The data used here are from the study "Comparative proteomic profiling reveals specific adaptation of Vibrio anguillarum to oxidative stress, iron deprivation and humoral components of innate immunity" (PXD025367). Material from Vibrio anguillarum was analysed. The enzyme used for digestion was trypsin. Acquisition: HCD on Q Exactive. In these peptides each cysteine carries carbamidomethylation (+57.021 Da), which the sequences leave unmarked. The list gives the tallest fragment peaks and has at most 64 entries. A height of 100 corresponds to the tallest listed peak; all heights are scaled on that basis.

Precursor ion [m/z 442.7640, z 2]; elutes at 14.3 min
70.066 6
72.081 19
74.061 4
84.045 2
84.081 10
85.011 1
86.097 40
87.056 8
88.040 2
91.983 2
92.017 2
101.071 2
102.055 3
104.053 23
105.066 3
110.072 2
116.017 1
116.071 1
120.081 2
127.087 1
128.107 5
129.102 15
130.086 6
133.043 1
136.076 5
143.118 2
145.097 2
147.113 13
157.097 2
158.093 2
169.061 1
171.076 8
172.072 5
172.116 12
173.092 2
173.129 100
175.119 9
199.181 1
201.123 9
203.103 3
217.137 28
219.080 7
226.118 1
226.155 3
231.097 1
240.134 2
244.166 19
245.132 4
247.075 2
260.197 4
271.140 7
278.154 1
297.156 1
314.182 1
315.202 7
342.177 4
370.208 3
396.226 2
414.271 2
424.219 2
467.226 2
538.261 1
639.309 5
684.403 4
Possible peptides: {"SIGNVVAPK": "99%"}
Modifications: none
Calculated mass: 883.5127 Da
Mass error: +0.8 ppm
Explained intensity: 62%
Bond coverage: 5 of 8
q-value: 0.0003
Source protein: Isoleucine--tRNA ligase (ileS, A0AAW4AUH7)
Protein's organism: Vibrio anguillarum
Neutral mass: 883.513 Da
Residues whose order the peaks leave open: S1-I2, G3-V5
Ion assignments:
70.066 6 imm(P)
72.081 19 imm(V)
74.061 4 unknown
84.045 2 unknown
84.081 10 imm(K-NH3)
85.011 1 unknown
86.097 40 imm(L/I)
87.056 8 imm(N)
88.040 2 unknown
91.983 2 unknown
92.017 2 unknown
101.071 2 unknown
102.055 3 unknown
104.053 23 unknown
105.066 3 unknown
110.072 2 unknown
116.017 1 unknown
116.071 1 unknown
120.081 2 unknown
127.087 1 unknown
128.107 5 unknown
129.102 15 y1-H2O
130.086 6 y1-NH3
133.043 1 unknown
136.076 5 unknown
143.118 2 unknown
145.097 2 unknown
147.113 13 y1
157.097 2 unknown
158.093 2 unknown
169.061 1 unknown
171.076 8 unknown
172.072 5 internal GN
172.116 12 unknown
173.092 2 unknown
173.129 100 a2
175.119 9 unknown
199.181 1 unknown
201.123 9 b2
203.103 3 unknown
217.137 28 unknown
219.080 7 unknown
226.118 1 unknown
226.155 3 y2-H2O
231.097 1 unknown
240.134 2 b3-H2O
244.166 19 y2
245.132 4 unknown
247.075 2 unknown
260.197 4 unknown
271.140 7 internal GNV
278.154 1 unknown
297.156 1 unknown
314.182 1 unknown
315.202 7 y3
342.177 4 unknown
370.208 3 internal GNVV
396.226 2 unknown
414.271 2 y4
424.219 2 unknown
467.226 2 unknown
538.261 1 unknown
639.309 5 unknown
684.403 4 y7